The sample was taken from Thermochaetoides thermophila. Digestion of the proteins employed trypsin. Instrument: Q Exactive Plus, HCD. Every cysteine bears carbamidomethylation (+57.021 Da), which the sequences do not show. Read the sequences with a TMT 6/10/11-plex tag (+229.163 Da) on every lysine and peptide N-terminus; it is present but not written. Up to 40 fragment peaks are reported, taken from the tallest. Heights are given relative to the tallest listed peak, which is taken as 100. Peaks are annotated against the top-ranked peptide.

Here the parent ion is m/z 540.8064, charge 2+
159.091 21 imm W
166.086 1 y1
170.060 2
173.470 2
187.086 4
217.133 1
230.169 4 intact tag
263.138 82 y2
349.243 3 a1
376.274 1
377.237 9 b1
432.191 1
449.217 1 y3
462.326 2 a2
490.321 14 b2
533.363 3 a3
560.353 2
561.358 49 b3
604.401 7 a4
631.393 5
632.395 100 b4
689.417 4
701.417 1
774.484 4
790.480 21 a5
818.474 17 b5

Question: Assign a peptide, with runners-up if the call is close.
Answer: FLAAWPF
ID confidence: 99%

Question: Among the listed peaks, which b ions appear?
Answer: b1, b2, b3, b4 and b5.

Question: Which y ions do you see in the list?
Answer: y1, y2 and y3.

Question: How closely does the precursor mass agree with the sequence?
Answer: The m/z calculates to 540.8076, so the error is -2.3 ppm.